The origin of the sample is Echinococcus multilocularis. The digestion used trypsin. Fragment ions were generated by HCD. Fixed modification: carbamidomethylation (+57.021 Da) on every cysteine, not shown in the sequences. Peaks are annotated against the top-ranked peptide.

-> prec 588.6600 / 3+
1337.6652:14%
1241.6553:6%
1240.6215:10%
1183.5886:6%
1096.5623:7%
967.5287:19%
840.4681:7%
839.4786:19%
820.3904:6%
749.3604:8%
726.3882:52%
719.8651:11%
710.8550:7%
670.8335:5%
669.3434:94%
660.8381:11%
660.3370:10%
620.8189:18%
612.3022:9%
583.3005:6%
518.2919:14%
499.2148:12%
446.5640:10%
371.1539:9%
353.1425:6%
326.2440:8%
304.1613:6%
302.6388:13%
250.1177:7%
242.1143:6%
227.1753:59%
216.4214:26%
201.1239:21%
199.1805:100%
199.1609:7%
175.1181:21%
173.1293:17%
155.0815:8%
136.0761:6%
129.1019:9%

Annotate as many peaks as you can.
y1+ at 175.1181, y2+ at 304.1613, y4+ at 518.2919, y6+ at 726.3882, y7+ at 839.4786, y8+ at 967.5287, y9+ at 1096.5623, y10+ at 1183.5886, y11+ at 1240.6215, y11++ at 620.8189, y12+ at 1337.6652, y12++ at 669.3434, y13++ at 719.8651, b2+ at 227.1753, b3+ at 326.2440, y10-H2O++ at 583.3005, y11-NH3++ at 612.3022, y12-H2O++ at 660.3370, y12-NH3++ at 660.8381, y13-H2O++ at 710.8550, a2+ at 199.1805, internal PG at 155.0815, internal VT-CO at 173.1293, internal VT at 201.1239, internal PGS at 242.1143, internal PGSE at 371.1539, internal PGSEQ at 499.2148

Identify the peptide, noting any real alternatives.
{"LIVTPGSEQIHATIER": "99%"}

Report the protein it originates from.
Aconitate hydratase, mitochondrial (EmuJ_000158800, A0A087VZY6), residues 412 to 427.